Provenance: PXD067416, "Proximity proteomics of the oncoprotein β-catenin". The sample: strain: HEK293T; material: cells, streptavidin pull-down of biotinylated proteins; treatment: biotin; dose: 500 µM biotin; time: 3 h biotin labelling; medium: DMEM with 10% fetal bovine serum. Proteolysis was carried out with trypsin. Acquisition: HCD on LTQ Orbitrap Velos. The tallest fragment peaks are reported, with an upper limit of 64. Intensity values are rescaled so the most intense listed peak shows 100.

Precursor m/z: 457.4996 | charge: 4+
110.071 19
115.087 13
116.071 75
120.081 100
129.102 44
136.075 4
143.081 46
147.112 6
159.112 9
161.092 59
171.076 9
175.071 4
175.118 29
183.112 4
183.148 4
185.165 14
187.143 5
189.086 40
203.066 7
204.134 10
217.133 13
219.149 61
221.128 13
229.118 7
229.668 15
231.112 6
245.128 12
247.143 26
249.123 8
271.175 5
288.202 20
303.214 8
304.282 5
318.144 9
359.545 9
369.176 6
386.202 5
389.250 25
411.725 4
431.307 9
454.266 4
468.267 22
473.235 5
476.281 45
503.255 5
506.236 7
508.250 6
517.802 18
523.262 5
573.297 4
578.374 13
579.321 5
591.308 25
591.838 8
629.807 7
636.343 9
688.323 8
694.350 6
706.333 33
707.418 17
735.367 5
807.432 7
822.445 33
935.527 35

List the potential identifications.
KAADHLKPFLDDSTLR - near certain, 99%

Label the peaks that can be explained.
110.071	Imm-H
120.081	Imm-F
175.118	y1
183.112	b2-17
271.175	b3
288.202	y2
369.176	b4-17
386.202	b4
389.250	y3
473.235	internal PFLD
476.281	y4
506.236	b5-17
523.262	b5
573.297	y5-18
591.308	y5
636.343	b6
688.323	y6-18
706.333	y6